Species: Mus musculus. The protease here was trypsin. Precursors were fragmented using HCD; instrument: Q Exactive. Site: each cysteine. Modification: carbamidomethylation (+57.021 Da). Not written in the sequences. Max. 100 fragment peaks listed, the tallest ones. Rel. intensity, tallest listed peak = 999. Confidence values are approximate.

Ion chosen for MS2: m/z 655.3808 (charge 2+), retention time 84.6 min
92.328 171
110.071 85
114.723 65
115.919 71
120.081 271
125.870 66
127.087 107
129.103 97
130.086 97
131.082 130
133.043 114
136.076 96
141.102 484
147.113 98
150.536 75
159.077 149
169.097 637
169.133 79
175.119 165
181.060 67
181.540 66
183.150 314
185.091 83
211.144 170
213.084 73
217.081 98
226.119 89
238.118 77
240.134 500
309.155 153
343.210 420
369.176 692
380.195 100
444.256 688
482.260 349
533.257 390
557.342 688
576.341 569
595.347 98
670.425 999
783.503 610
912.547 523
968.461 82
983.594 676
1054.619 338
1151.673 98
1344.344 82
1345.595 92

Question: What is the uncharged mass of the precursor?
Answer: 1308.747 Da, obtained as 2 × (m/z − 1.00728).

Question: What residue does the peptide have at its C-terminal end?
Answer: Arginine (R)

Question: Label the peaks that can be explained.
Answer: y1 175.119, y3 343.210, y4 444.256, y5 557.342, y6 670.425, y7 783.503, y8 912.547, y9 983.594, y10 1054.619, y11 1151.673, y11^2 576.341, b2 159.077, b3-H2O 238.118, b4-H2O 309.155, b5-H2O 380.195, a2 131.082, int AP-CO 141.102, int AP 169.097, int APA 240.134, int PAAE 369.176, int PAAEI 482.260, int PAAEIL 595.347

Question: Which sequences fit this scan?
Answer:
* SAPAAEILLTPAR, 0.99

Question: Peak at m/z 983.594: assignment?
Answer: m/z 983.594 is y9: the last 9 residues (AEILLTPAR), charge 1+.

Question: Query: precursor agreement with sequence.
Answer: Calc. m/z 655.3774, error +5.3 ppm.

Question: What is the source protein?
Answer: Integral membrane protein 2C (Itm2c, Q91VK4), residues 30 to 42.